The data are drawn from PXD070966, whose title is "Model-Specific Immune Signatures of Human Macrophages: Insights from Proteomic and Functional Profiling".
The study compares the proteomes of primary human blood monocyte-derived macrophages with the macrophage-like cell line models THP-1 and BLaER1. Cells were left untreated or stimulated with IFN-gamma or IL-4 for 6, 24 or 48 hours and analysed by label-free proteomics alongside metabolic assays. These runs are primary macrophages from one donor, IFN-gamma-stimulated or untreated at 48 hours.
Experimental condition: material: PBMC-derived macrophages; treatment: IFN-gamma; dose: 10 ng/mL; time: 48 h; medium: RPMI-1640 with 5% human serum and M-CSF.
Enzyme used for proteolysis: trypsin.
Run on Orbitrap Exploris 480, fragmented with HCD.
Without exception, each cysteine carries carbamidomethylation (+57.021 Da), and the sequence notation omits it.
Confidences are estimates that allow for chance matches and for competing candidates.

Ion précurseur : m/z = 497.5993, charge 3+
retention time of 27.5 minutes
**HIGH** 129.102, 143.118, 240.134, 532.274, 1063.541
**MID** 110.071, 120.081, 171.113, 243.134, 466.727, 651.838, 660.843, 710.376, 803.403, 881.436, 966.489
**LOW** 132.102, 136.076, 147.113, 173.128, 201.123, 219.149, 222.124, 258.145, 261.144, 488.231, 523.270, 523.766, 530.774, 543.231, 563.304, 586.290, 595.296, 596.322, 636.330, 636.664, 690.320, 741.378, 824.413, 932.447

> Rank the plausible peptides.
AVEKPPQTEHIEL
Confidence: 0.99
Could also be: -

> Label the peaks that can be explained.
immonium H (110.071), y(1)+ (132.102), a(2)+ (143.118), b(2)+ (171.113), EK-H2O internal (240.134), y(2)-H2O+ (243.134), EK internal (258.145), y(2)+ (261.144), y(9)-H2O++ (523.270), y(9)-NH3++ (523.766), y(9)++ (532.274), y(10)++ (596.322), y(11)-H2O++ (651.838), y(11)++ (660.843), PPQTEH internal (690.320), y(12)++ (710.376), y(6)+ (741.378), y(8)+ (966.489), y(9)+ (1063.541)

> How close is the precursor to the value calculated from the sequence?
The mass error is -1.1 ppm, as the calculated m/z is 497.5998.

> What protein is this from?
Liver carboxylesterase 1 (CES1, P23141), residues 555 to 567.

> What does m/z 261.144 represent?
The peak at m/z 261.144 is the ion y(2)+, which here means the last 2 residues (EL), charge 1+.

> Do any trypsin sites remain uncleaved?
Zero.